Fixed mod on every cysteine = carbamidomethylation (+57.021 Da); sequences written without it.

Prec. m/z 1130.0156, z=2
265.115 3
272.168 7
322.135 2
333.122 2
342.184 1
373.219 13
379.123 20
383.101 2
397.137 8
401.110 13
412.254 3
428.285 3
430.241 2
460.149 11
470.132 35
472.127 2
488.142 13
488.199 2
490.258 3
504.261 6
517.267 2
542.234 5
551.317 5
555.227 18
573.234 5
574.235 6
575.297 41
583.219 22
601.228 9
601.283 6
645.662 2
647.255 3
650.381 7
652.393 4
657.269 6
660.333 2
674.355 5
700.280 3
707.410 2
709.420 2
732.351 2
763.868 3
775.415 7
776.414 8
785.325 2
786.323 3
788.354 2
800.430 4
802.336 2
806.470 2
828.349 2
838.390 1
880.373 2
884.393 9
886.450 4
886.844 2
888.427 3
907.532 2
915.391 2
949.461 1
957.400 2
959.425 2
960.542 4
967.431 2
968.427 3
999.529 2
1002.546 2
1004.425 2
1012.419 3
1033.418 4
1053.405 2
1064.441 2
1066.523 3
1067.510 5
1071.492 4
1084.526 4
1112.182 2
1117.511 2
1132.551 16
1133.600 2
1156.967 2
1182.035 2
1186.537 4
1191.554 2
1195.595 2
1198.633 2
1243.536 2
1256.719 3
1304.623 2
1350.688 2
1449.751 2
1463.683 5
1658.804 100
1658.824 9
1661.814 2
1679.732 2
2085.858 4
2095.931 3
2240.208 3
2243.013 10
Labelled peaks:
y2+: 272.17
y3+: 373.22
b3-H2O+: 383.10
b3+: 401.11
a4+: 460.15
b4-H2O+: 470.13
b4+: 488.14
y4+: 504.26
a5+: 573.23
y5+: 575.30
b5-H2O+: 583.22
b5+: 601.23
int PVCGQD: 657.27
y6+: 674.36
y7+: 775.42
y16++: 886.45
y9+: 1002.55
y15+: 1658.80
Putative IDs: {"[Gln->pyro-Glu]-QECSIPVCGQDQVTVAMTPR": 0.99}
Mass error: +1.6 ppm
Share of listed intensity explained: 51%
Protein: Prothrombin (F2, P00734)
Observed mass: 2258.017 Da
Order taken from the database: Q1-C3, P6-D11, Q12-V13, P19-R20

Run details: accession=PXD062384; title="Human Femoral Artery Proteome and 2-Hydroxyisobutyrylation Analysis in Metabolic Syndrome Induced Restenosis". The biological material was derived from Homo sapiens. Enzyme used for proteolysis: trypsin. Data acquired on timsTOF Pro. Fragments with a clear isotope pattern were recalculated as singly charged ions.